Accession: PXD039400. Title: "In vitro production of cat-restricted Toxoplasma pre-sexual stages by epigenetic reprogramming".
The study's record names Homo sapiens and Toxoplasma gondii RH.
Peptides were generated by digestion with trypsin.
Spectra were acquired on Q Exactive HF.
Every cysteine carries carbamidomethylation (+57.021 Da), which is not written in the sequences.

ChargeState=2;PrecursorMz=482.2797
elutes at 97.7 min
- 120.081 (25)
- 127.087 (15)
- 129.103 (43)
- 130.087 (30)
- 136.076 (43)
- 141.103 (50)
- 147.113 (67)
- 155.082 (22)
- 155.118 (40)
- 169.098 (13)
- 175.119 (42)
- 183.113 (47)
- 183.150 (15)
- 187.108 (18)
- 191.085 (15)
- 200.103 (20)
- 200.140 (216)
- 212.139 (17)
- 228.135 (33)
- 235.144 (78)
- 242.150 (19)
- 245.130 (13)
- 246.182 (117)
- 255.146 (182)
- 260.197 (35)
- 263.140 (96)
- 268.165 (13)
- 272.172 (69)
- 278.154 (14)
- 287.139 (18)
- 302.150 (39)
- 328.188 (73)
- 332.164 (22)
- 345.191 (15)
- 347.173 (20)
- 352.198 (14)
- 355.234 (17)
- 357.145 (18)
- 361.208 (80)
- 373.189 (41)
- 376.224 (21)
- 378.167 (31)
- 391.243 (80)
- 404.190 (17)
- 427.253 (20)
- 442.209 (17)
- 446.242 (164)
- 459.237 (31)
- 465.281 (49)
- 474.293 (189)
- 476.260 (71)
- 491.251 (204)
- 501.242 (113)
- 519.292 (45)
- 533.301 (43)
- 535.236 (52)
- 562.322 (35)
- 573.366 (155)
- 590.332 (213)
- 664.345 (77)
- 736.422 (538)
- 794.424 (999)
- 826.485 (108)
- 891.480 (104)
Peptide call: NIYVLDVK, confident, 99%
Modified residues: none; Molecular formula: C45H74N10O13; Calculated monoisotopic mass: 962.5437 Da; Precursor mass error: +1.2 ppm; Intensity explained: 36%; Bond coverage: 6 of 7; Protein: ARM repeats containing protein (BN1205_073260, B9PKH1); Location: 179-186; Precursor neutral mass: 962.545 Da
Peaks accounted for:
- 120.081 (25) [n/a]
- 127.087 (15) [n/a]
- 129.103 (43) [y1-H2O]
- 130.087 (30) [y1-NH3]
- 136.076 (43) [imm(Y)]
- 141.103 (50) [n/a]
- 147.113 (67) [y1]
- 155.082 (22) [n/a]
- 155.118 (40) [n/a]
- 169.098 (13) [n/a]
- 175.119 (42) [n/a]
- 183.113 (47) [n/a]
- 183.150 (15) [n/a]
- 187.108 (18) [n/a]
- 191.085 (15) [n/a]
- 200.103 (20) [n/a]
- 200.140 (216) [a2]
- 212.139 (17) [n/a]
- 228.135 (33) [b2]
- 235.144 (78) [n/a]
- 242.150 (19) [n/a]
- 245.130 (13) [n/a]
- 246.182 (117) [y2]
- 255.146 (182) [n/a]
- 260.197 (35) [n/a]
- 263.140 (96) [n/a]
- 268.165 (13) [n/a]
- 272.172 (69) [n/a]
- 278.154 (14) [n/a]
- 287.139 (18) [n/a]
- 302.150 (39) [n/a]
- 328.188 (73) [internal VLD]
- 332.164 (22) [n/a]
- 345.191 (15) [n/a]
- 347.173 (20) [n/a]
- 352.198 (14) [n/a]
- 355.234 (17) [n/a]
- 357.145 (18) [n/a]
- 361.208 (80) [y3]
- 373.189 (41) [b3-H2O]
- 376.224 (21) [internal IYV]
- 378.167 (31) [n/a]
- 391.243 (80) [n/a]
- 404.190 (17) [n/a]
- 427.253 (20) [internal VLDV]
- 442.209 (17) [n/a]
- 446.242 (164) [n/a]
- 459.237 (31) [n/a]
- 465.281 (49) [n/a]
- 474.293 (189) [y4]
- 476.260 (71) [n/a]
- 491.251 (204) [internal YVLD]
- 501.242 (113) [n/a]
- 519.292 (45) [n/a]
- 533.301 (43) [n/a]
- 535.236 (52) [n/a]
- 562.322 (35) [n/a]
- 573.366 (155) [y5]
- 590.332 (213) [n/a]
- 664.345 (77) [n/a]
- 736.422 (538) [y6]
- 794.424 (999) [n/a]
- 826.485 (108) [n/a]
- 891.480 (104) [n/a]